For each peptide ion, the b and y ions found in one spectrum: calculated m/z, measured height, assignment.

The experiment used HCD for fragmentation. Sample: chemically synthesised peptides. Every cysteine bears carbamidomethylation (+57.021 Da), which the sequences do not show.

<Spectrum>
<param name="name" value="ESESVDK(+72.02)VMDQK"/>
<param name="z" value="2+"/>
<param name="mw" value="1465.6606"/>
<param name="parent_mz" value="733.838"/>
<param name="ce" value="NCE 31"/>
<mz>147.113 217.082 275.171 346.124 390.198 424.188 521.239 532.225 539.242 620.307 660.785 820.423 935.450 1034.519 1121.551 1192.504 1250.593</mz>
<intensity>46.02 39.53 26.54 4.74 28.66 2.08 43.97 1.99 4.32 39.16 5.74 18.66 100.00 15.72 27.73 2.51 5.13</intensity>
<assignment>"y1" "b2" "y2" "b3" "y3" "b7++" "y4" "b5" "b9++" "y5" "b11++" "y6" "y7" "y8" "y9" "b10" "y10"</assignment>
</Spectrum>

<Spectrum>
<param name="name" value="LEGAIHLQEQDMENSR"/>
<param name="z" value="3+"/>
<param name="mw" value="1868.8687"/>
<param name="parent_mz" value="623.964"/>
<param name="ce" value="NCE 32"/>
<mz>175.119 243.134 262.151 300.155 318.642 371.193 376.194 440.185 505.237 621.336 636.277 693.807 750.349 751.304 785.868 814.378 848.386 862.478 878.900 991.521 1008.405 1136.464 1234.606 1249.548 1386.607 1494.689 1499.691</mz>
<intensity>39.04 100.00 9.99 11.47 2.78 24.24 16.02 1.93 21.73 8.89 36.38 38.92 8.37 37.62 1.76 91.26 1.61 2.49 44.38 4.57 28.64 29.37 5.47 52.93 12.39 0.89 1.91</intensity>
<assignment>"y1" "b2" "y2" "b3" "y5++" "b4" "y3" "y7++" "y4" "b6" "y5" "y11++" "y12++" "y6" "y13++" "y14++" "b15++" "b8" "y15++" "b9" "y8" "y9" "b11" "y10" "y11" "b13" "y12"</assignment>
</Spectrum>

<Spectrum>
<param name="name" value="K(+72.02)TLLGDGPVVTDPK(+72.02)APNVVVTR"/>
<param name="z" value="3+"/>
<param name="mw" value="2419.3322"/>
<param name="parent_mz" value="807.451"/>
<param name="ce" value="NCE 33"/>
<mz>175.119 276.167 302.171 375.235 379.208 392.737 415.255 427.735 428.256 474.303 477.269 528.339 573.372 576.840 683.367 687.415 700.388 757.409 784.468 855.505 953.530 1052.599 1055.621 1152.674 1267.700 1268.673 1368.748 1467.817</mz>
<intensity>10.33 4.91 8.25 8.78 2.90 9.22 19.08 2.98 1.04 10.71 1.26 6.33 4.02 46.00 1.08 4.35 7.97 23.67 92.92 55.86 17.53 3.37 13.68 100.00 14.10 11.80 12.25 2.36</intensity>
<assignment>"y1" "y2" "b2" "y3" "b7++" "y7++" "b3" "b8++" "y8++" "y4" "b9++" "b4" "y5" "y10++" "b13++" "y6" "b6" "b7" "y7" "y8" "b9" "b10" "y9" "y10" "y11" "b12" "y12" "y13"</assignment>
</Spectrum>

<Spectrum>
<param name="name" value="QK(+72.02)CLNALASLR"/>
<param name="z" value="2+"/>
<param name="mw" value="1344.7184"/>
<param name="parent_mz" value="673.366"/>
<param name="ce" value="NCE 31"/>
<mz>175.119 288.203 329.182 375.235 429.264 446.272 489.213 559.356 602.297 630.393 744.436</mz>
<intensity>47.31 3.54 8.95 18.41 0.83 39.21 1.32 47.07 18.32 100.00 0.85</intensity>
<assignment>"y1" "y2" "b2" "y3" "y8++" "y4" "b3" "y5" "b4" "y6" "y7"</assignment>
</Spectrum>

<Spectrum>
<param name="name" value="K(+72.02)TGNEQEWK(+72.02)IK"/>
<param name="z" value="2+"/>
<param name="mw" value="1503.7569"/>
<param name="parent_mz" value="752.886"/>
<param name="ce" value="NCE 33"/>
<mz>147.113 260.197 302.171 359.193 460.313 473.235 602.278 646.392 730.337 775.435 859.379 903.493 1032.536 1045.458 1146.579 1203.600 1245.575 1304.648</mz>
<intensity>35.52 25.10 36.52 9.94 50.39 9.24 9.48 47.58 3.19 33.50 3.85 25.37 21.48 9.93 15.70 100.00 3.78 50.10</intensity>
<assignment>"y1" "y2" "b2" "b3" "y3" "b4" "b5" "y4" "b6" "y5" "b7" "y6" "y7" "b8" "y8" "y9" "b9" "y10"</assignment>
</Spectrum>

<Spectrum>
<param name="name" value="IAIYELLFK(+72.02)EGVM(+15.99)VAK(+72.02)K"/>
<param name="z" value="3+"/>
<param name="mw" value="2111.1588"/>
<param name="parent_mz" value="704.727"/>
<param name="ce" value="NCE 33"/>
<mz>147.113 185.128 298.213 347.229 418.266 461.276 517.334 582.339 590.318 664.370 703.403 763.438 816.487 820.460 949.502 1149.618 1296.687</mz>
<intensity>64.21 63.53 19.29 61.04 69.29 22.97 42.77 12.85 88.18 65.38 69.73 22.96 21.24 100.00 95.26 41.58 41.36</intensity>
<assignment>"y1" "b2" "b3" "y2" "y3" "b4" "y4" "b9++" "b5" "y5" "b6" "y6" "b7" "y7" "y8" "y9" "y10"</assignment>
</Spectrum>

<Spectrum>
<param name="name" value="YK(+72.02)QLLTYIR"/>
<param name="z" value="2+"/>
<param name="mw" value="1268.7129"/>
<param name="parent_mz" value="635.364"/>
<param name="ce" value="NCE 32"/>
<mz>175.119 288.203 364.187 451.266 492.245 548.308 552.314 553.832 605.329 665.398 718.413 778.482 819.461 906.541 982.524 1106.657</mz>
<intensity>28.47 6.26 44.17 9.13 16.52 1.95 25.61 4.24 6.35 29.22 1.03 44.82 0.80 100.00 0.39 7.57</intensity>
<assignment>"y1" "y2" "b2" "y3" "b3" "b8++" "y4" "y8++" "b4" "y5" "b5" "y6" "b6" "y7" "b7" "y8"</assignment>
</Spectrum>